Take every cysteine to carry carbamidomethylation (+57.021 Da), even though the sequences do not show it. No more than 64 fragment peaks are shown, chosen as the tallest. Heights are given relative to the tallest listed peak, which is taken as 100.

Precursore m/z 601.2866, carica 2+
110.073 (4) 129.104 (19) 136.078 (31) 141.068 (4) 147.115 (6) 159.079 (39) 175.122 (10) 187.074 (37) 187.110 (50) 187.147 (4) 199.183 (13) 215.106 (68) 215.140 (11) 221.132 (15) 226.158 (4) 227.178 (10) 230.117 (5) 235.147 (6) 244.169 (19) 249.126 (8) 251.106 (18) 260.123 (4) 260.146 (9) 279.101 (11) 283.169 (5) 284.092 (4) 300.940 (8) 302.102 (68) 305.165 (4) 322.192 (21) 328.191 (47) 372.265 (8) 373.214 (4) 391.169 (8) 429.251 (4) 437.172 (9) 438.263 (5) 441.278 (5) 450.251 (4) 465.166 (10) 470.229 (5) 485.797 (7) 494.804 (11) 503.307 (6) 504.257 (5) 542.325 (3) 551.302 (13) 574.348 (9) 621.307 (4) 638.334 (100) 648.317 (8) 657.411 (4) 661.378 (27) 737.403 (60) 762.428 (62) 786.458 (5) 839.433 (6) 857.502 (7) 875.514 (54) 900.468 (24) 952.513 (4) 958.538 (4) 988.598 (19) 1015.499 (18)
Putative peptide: DADYVSTQFR - 0.99
Modifications: none
Molecular formula: C52H76N14O19
Theoretical neutral mass: 1200.5411 Da
Precursor mass error: +14.6 ppm
Cleavages seen: 8 of 9
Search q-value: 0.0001
Neutral mass: 1200.559 Da
Residues whose order the peaks leave open: D1-A2
Ion assignments:
y(5): 638.334
b(3): 302.102
y(6): 737.403
internal VS: 187.110
a(2): 159.079
b(2): 187.074
imm Y: 136.078
y(7): 900.468
y(2): 322.192
y(8): 1015.499
internal DY-CO: 251.106
y(4): 551.302
internal DY: 279.101
b(4): 465.166
y(1): 175.122
a(4): 437.172
internal TQ: 230.117
y(3): 450.251
b(3)-H2O: 284.092
y(2)-NH3: 305.165
y(5)-NH3: 621.307
Apparently also in the isolation window: DVILTSAMKPK (2+), giving y(1) 147.115, b(2) 215.106, y(2) 244.169, b(3) 328.191, y(3) 372.265, b(4) 441.278, y(4) 503.307, b(5) 542.325, y(5) 574.348, y(6) 661.378, y(7) 762.428, y(8) 875.514, y(9) 988.598

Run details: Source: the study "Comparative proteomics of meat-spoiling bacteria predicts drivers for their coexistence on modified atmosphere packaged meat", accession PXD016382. Sample details: material: bacterial cells; medium: meat simulation medium; time: exponential growth phase. Digestion protease: trypsin. The fragmentation method was HCD, and the measurements were made on Q Exactive HF-X.